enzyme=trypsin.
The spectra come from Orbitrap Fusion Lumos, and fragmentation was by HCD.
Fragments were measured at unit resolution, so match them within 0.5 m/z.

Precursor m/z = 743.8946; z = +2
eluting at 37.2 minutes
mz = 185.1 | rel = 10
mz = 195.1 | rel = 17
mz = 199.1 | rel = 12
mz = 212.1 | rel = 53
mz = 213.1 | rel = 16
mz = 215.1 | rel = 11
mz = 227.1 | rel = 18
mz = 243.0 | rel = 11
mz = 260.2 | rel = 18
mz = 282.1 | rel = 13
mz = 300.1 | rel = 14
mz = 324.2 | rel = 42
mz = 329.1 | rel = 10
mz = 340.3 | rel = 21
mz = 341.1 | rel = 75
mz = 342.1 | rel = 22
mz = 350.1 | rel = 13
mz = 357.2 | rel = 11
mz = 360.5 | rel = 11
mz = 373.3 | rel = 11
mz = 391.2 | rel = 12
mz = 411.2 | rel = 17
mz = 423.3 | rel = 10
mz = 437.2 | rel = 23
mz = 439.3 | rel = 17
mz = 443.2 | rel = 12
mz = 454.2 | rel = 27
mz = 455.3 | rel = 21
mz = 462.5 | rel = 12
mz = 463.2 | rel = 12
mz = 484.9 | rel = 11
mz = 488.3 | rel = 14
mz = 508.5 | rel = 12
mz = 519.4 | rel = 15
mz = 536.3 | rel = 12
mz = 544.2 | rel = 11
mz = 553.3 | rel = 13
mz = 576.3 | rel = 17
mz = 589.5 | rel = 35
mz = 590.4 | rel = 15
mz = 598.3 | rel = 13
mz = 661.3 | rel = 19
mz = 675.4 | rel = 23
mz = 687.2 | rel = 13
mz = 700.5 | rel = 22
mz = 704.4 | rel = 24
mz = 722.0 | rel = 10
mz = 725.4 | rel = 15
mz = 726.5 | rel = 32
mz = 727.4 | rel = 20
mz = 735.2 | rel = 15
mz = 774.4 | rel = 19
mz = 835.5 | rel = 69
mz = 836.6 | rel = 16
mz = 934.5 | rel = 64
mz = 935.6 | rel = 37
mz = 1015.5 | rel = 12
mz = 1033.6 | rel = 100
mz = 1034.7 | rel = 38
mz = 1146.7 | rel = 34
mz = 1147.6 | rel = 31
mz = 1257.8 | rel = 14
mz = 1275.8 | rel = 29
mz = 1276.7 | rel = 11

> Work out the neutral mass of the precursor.
It comes to 1485.775 Da, via (m/z − 1.00728) × 2.

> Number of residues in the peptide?
Residue count: 13.

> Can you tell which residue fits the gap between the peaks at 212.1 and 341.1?
Gap: 129.0 | Match: glutamate (E) | Residue mass: 129.0

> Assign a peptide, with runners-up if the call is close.
NPEIVVMDTDIIK, probability 0.99

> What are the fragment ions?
{"y9": 1033.6, "b3": 341.1, "y7": 835.5, "y8": 934.5, "b2": 212.1, "b3-NH3": 324.2, "y9 13C": 1034.7, "y8 13C": 935.6, "y5": 589.5, "y10": 1146.7, "y10 13C": 1147.6, "y11": 1275.8, "b4": 454.2, "y6": 704.4, "b4-NH3": 437.2, "y2": 260.2, "b2-NH3": 195.1, "y7 13C": 836.6, "y5 13C": 590.4, "precursor-H2O(2+)": 735.2, "y4": 488.3, "y12(2+)": 687.2, "b5": 553.3, "b5-NH3": 536.3, "y11 13C": 1276.7, "y3": 373.3}

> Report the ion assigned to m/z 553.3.
mz=553.3; ion=b5; description=the first 5 residues (NPEIV), charge 1+

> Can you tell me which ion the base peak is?
Identity of m/z 1033.6: y9 - the last 9 residues (VVMDTDIIK), charge 1+.

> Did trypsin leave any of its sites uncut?
No missed sites.